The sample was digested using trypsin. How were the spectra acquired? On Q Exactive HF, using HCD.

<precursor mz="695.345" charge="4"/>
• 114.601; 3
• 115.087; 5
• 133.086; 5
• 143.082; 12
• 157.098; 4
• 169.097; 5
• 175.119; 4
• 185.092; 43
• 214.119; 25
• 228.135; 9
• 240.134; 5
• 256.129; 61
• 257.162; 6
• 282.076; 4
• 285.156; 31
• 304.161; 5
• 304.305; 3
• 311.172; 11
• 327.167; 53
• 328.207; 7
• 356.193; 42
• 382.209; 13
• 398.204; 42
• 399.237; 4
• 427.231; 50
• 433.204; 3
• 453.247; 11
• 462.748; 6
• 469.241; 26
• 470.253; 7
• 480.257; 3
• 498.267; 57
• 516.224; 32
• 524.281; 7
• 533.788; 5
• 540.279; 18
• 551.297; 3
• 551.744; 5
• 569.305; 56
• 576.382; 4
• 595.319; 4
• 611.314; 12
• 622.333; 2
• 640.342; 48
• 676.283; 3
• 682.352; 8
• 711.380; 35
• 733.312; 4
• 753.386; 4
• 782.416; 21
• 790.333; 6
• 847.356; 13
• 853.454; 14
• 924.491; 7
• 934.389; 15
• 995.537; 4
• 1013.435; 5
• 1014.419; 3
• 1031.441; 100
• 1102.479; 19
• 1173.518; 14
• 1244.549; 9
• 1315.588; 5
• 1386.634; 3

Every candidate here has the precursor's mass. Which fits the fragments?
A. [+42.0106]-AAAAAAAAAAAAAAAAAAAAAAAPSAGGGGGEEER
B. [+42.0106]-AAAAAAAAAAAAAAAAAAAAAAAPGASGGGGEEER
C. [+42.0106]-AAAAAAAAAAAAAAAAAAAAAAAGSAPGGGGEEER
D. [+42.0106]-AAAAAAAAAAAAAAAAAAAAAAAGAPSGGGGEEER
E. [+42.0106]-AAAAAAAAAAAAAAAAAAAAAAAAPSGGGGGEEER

(E)

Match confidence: confident, 99%
Ion assignments: 115.087: internal AA-CO, 143.082: internal AA, 157.098: a2, 169.097: internal AP, 175.119: y1, 185.092: b2, 214.119: internal AAA, 228.135: a3, 240.134: internal AAP, 256.129: b3, 285.156: internal AAAA, 304.161: y2, 311.172: internal AAAP, 327.167: b4, 398.204: b5, 433.204: y3, 469.241: b6, 516.224: y11^2, 540.279: b7, 551.744: y12^2, 611.314: b8, 682.352: b9, 733.312: y7, 753.386: b10, 790.333: y8, 847.356: y9, 934.389: y10, 1013.435: y11-H2O, 1014.419: y11-NH3, 1031.441: y11, 1102.479: y12, 1173.518: y13, 1244.549: y14, 1315.588: y15, 1386.634: y16